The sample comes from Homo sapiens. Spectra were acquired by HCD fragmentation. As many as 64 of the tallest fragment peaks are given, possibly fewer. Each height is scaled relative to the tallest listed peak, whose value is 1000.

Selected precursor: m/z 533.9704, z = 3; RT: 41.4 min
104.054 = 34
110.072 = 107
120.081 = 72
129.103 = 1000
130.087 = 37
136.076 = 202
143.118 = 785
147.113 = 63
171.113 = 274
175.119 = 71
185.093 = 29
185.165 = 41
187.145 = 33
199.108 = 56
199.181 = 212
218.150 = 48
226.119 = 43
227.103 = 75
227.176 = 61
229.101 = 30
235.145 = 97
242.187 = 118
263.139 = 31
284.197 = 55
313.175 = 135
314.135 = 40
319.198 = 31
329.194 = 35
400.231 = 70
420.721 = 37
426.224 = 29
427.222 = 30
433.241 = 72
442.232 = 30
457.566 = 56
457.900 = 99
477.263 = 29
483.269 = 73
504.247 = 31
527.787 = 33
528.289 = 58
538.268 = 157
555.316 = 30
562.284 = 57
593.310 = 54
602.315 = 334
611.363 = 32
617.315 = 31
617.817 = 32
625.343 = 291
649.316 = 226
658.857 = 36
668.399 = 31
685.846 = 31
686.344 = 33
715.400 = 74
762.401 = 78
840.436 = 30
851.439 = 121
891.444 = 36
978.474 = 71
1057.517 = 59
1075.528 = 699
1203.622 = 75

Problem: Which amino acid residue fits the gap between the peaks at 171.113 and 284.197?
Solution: The observed gap, 113.084, agrees with the residue mass of leucine or isoleucine (L/I), 113.084.

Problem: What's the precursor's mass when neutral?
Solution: Computed: 1598.889 Da. Method: (m/z − 1.00728) × 3.

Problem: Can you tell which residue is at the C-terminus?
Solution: That is lysine (K).

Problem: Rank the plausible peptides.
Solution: AVIIKPSELSENTAK [99%]

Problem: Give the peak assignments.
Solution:
mz,ion
129.103,y1-H2O
143.118,a2
1075.528,y10
602.315,y11++
171.113,b2
649.316,y6
199.181,int(II-CO)
538.268,y10++
242.187,int(IK)
762.401,y7
1203.622,y11
715.400,y13++
433.241,y4
978.474,y9
147.113,y1
227.176,int(II)
1057.517,y10-H2O
562.284,y5
284.197,b3
593.310,y11-H2O++
218.150,y2
314.135,int(PSE)
130.087,y1-NH3
658.857,y12++
891.444,y8
319.198,y3
427.222,int(PSEL)
442.232,int(KPSE)
185.093,int(PS)

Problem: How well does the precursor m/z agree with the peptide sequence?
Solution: Error in ppm: +0.9 (calculated m/z 533.9699).

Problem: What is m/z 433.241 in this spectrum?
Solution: Identity of m/z 433.241: y4 - the last 4 residues (NTAK), charge 1+.

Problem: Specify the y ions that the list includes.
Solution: y1, y2, y3, y4, y5, y6, y7, y8, y9, y10, y11, y12 and y13.

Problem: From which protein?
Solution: Aldehyde dehydrogenase family 3 member A2 (ALDH3A2, P51648), residues 131 to 145.